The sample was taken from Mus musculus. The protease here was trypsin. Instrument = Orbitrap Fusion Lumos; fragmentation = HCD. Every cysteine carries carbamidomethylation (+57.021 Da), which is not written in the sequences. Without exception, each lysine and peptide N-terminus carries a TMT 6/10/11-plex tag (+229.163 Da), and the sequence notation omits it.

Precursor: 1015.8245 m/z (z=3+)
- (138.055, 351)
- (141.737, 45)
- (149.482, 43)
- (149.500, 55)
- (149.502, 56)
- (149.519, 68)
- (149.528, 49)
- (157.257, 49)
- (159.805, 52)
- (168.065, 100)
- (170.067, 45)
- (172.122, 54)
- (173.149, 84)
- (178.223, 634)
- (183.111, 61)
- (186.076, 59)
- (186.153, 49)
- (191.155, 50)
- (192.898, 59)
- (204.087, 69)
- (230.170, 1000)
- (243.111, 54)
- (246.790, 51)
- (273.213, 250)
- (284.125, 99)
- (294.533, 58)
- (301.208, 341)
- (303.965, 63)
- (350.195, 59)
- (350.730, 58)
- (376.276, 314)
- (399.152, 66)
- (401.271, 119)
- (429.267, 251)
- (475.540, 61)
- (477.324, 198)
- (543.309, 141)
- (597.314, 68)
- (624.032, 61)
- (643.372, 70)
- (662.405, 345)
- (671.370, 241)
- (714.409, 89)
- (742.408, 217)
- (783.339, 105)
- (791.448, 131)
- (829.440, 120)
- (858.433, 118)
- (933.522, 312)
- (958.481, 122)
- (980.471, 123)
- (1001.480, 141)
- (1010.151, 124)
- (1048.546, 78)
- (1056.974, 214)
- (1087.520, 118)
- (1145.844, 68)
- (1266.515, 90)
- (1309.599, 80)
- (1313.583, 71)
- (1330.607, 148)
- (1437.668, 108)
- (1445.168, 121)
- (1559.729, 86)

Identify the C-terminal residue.
Lysine (K).

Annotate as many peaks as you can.
376.276 y(1); 477.324 y(2); 662.405 y(4); 791.448 y(5); 933.522 y(7); 1048.546 y(8); 858.433 y(15)++; 301.208 b(1); 429.267 b(2); 543.309 b(4); 671.370 b(5); 742.408 b(6); 829.440 b(7); 958.481 b(8); 1087.520 b(9); 1330.607 b(12); 1056.974 b(20)++; 1313.583 b(12)-NH3; 273.213 a(1); 401.271 a(2); 643.372 a(5); 714.409 a(6); 1010.151 precursor-NH3+++; 243.111 QGG internal; 284.125 PGE internal; 399.152 PGED internal; 230.170 cleaved tag

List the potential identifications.
AQGGQASEEGADRNGGPGEDAAEGQTK [99%]

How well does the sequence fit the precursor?
Error +2.6 ppm vs. calculated m/z 1015.8218.

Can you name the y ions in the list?
y1, y2, y4, y5, y7, y8 and y15.

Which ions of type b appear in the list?
b1, b2, b4, b5, b6, b7, b8, b9, b12 and b20.